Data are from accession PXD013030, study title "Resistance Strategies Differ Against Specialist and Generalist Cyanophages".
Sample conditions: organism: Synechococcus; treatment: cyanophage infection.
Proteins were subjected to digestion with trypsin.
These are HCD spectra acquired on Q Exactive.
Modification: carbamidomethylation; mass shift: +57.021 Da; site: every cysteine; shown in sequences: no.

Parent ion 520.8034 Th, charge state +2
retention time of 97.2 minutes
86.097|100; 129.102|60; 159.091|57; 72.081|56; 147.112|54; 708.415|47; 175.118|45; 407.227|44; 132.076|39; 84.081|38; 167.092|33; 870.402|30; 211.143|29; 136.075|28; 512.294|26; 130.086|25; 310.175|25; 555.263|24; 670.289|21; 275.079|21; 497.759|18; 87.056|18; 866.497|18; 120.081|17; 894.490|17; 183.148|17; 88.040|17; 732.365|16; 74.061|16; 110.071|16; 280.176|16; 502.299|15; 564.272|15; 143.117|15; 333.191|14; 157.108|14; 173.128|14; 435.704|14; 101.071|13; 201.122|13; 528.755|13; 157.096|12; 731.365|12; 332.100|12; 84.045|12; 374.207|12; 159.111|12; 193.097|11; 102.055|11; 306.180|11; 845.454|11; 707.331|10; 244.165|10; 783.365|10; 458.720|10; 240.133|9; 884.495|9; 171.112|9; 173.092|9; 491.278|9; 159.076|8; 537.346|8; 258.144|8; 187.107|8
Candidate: RPVIAGNWK
Conf.: near certain
Elemental formula: C48H77N15O11; Monoisotopic mass: 1039.5927 Da; Error: -0.4 ppm; Intensity explained: 40%; Bond coverage: 4 of 8; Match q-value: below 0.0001; Observed mass: 1039.592 Da; Order taken from the database: P2-A5, G6-N7
Peak annotations:
- 86.097: imm L/I
- 129.102: y(1)-H2O
- 159.091: imm W
- 72.081: imm V
- 147.112: y(1)
- 708.415: b(7)
- 84.081: imm K-NH3
- 512.294: prec-NH3++
- 130.086: y(1)-NH3
- 87.056: imm N
- 866.497: a(8)
- 894.490: b(8)
- 333.191: y(2)
- 884.495: y(8)
- 537.346: b(5)